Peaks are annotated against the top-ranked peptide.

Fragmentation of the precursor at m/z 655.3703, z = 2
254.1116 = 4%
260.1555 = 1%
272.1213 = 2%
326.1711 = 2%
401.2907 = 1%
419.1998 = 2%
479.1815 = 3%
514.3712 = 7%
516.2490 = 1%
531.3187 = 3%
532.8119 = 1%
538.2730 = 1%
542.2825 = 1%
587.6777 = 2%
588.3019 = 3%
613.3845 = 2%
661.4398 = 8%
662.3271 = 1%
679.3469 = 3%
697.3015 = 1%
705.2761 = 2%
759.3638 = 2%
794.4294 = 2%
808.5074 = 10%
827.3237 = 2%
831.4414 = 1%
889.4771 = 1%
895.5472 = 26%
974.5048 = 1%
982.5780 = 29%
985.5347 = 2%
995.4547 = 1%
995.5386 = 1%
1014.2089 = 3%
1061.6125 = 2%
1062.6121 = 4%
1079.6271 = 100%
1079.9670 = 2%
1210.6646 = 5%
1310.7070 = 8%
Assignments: y9 at 1079.6271; y8 at 982.5780; y7 at 895.5472; y6 at 808.5074; y5 at 661.4398; y4 at 514.3712; y10 at 1210.6646; y9-17 at 1062.6121; y9-18^2+ at 531.3187; internal PSSFFL at 679.3469; y9-18 at 1061.6125; y3 at 401.2907
Possible peptides:
1. VMPSSFFLLLR, probability 0.99
Modified residues: none; Formula: C63H100N14O14S; Calculated monoisotopic mass: 1308.7264 Da; Cleavages seen: 8 of 10; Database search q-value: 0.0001; Observed mass: 1308.726 Da; Residues the ladder does not order: L9-R11

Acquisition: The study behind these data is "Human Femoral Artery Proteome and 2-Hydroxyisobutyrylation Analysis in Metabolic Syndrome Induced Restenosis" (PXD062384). Source species: Homo sapiens. The digesting enzyme was trypsin. What were the spectra measured on? timsTOF Pro. Peaks come from MaxQuant's processed lists, in which most multiply charged fragments are given as 1+.